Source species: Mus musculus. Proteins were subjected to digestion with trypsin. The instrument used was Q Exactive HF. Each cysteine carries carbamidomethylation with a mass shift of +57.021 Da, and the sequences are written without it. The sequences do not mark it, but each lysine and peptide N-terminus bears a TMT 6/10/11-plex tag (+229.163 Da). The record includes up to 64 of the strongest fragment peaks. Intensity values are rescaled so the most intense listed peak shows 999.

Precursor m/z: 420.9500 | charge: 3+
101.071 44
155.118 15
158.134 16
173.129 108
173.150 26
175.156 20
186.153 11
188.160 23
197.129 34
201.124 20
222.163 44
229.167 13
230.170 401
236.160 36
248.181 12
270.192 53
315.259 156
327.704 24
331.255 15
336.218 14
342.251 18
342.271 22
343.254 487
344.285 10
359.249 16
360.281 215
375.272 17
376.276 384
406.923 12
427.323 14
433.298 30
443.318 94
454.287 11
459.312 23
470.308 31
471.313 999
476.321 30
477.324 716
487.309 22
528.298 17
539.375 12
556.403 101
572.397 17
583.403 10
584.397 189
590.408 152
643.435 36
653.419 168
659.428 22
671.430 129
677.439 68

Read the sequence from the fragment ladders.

Converting the precursor at m/z 420.9500 (3+) to neutral mass gives 1259.828 Da.

The y series goes from the C-terminus, and its starting value is water plus a proton (19.018):
y1 376.276: +357.258 = K(+229.16)
y2 477.324: +101.048 = T
y3 590.408: +113.084 = L/I
y4 677.439: +87.031 = S
Last y ion to whole peptide (MH+): 583.40 = residues not identified by this step

Here is the b series, read from the N-terminus and starting from a proton (1.007):
b1 343.254: +342.247 = L/I with the terminal +229.16
b2 471.313: +128.059 = Q
b3 584.397: +113.084 = L/I
b4 671.430: +87.033 = S
Interval from the last b ion to the full peptide (MH+ less H2O): 571.39 = residues not identified by this step

Match: IQISITK, calculated mass 1259.822 Da. The masses do not tell L from I, so that choice is not read from the ladders.

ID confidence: very high, 99%
Annotated peaks: imm Q (101.071), int(IS-CO) (173.129), int(IS) (201.124), tag ion (230.170), a1 (315.259), b1 (343.254), y1-NH3 (359.249), y1 (376.276), a2 (443.318), b2-NH3 (454.287), y2-H2O (459.312), b2 (471.313), y2 (477.324), a3 (556.403), y3-H2O (572.397), b3 (584.397), y3 (590.408), a4 (643.435), b4-H2O (653.419), y4-H2O (659.428), b4 (671.430), y4 (677.439)